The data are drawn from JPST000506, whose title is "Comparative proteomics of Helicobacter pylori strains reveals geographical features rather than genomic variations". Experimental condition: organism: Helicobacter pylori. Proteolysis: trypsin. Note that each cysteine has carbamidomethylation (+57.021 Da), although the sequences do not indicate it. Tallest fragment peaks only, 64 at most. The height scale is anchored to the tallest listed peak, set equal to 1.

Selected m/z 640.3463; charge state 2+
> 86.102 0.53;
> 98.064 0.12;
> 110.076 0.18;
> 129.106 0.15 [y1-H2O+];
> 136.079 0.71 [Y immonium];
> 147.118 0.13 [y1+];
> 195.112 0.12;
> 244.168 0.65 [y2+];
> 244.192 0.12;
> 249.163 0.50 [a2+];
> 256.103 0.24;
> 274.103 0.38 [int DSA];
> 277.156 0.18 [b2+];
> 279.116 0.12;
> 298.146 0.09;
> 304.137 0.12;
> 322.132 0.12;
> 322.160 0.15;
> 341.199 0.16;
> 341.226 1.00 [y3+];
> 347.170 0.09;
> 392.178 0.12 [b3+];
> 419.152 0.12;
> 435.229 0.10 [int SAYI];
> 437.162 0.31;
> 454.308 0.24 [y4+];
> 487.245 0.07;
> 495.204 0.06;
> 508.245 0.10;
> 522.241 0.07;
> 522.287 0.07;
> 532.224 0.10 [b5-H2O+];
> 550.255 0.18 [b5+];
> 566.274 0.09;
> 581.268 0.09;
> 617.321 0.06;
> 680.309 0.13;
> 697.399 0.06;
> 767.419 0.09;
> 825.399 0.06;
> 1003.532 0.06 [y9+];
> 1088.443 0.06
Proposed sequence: LYDSAYIIPPK - 99%
Modifications: none
Intensity explained: 55%
Bond coverage: 7 of 10
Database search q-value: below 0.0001
Observed mass: 1278.678 Da